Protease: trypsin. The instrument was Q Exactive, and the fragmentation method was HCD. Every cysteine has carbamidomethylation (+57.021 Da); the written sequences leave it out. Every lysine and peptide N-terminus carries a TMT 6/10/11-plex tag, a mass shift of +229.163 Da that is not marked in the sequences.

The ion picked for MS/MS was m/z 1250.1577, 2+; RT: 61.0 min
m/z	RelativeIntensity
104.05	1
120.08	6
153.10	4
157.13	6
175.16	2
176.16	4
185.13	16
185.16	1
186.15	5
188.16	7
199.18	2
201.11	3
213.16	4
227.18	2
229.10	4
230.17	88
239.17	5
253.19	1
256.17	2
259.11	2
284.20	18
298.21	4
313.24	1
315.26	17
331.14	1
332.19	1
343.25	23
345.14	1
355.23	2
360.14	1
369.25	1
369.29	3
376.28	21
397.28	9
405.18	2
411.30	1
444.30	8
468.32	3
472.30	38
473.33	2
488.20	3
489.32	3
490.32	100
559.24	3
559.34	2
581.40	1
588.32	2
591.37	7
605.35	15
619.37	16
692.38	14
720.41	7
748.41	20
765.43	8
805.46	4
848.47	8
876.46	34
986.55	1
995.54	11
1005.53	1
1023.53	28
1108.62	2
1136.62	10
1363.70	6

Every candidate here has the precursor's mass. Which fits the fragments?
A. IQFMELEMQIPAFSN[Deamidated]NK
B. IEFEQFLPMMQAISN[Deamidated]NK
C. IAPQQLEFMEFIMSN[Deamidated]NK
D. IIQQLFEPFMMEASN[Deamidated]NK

IEFEQFLPMMQAISN[Deamidated]NK, labeled B. Matched b and y ions per candidate: 5 for A, 13 for B, 5 for C and 5 for D.

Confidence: 0.99
Marked peaks: 104.05 imm. M | 120.08 imm. F | 157.13 internal-AI-CO | 185.13 internal-AI | 201.11 internal-PM-CO | 229.10 internal-PM | 230.17 cleaved tag | 315.26 a(1) | 331.14 internal-MQA | 343.25 b(1) | 360.14 internal-PMM | 376.28 y(1) | 405.18 internal-FEQ | 444.30 a(2) | 472.30 b(2) | 488.20 internal-PMMQ | 490.32 y(2) | 559.24 internal-PMMQA | 588.32 y(3)-NH3 | 591.37 a(3) | 605.35 y(3) | 619.37 b(3) | 692.38 y(4) | 720.41 a(4) | 748.41 b(4) | 805.46 y(5) | 848.47 a(5) | 876.46 b(5) | 986.55 y(7)-H2O | 995.54 a(6) | 1005.53 b(6)-H2O | 1023.53 b(6) | 1108.62 a(7) | 1136.62 b(7) | 1363.70 y(10)